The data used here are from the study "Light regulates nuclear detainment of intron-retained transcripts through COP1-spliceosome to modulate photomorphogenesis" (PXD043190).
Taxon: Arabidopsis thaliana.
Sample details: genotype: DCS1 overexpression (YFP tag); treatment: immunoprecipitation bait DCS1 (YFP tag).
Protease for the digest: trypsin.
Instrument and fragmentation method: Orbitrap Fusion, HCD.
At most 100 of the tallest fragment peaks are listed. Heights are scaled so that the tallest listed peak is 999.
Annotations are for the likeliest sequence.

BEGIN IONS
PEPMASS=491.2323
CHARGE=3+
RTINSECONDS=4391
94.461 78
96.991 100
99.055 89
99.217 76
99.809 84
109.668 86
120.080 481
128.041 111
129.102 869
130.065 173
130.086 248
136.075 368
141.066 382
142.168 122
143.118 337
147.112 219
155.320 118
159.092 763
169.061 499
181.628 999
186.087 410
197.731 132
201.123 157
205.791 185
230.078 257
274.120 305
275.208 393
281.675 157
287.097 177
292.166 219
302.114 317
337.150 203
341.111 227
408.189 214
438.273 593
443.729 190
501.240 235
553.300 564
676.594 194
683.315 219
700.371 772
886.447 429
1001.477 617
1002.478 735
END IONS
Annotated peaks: y1 +K = 147.11 | y2 +K = 275.21 | y3 +Y = 438.27 | y4 +D = 553.30 | y5 +F = 700.37 | y6 +W = 886.45 | y6^2 = 443.73 | y7 +D = 1001.48 | y7^2 = 501.24 | b2 +AN = 186.09 | y1-18 = 129.10 | y1-17 = 130.09 | b2-17 = 169.06 | b4-17 = 341.11 | int(ND) = 230.08 | int(DW-28) = 274.12 | int(NDG) = 287.10 | int(YK) = 292.17 | int(DW) = 302.11 | F immonium = 120.08 | Y immonium = 136.08 | W immonium = 159.09 | y7 isotope = 1002.48
Rank 1: ANDGIDWFDYKK
Confidence in the match: confident
Could also be: n/a
Molecular formula: C68H94N16O21; Calculated monoisotopic mass: 1470.6779 Da; Precursor mass error: -1.9 ppm; Intensity explained: 70%; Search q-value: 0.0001; Observed mass: 1470.675 Da; Peptide ends: one end was not made by the enzyme; Residues the ladder does not order: A1-N2, D3-I5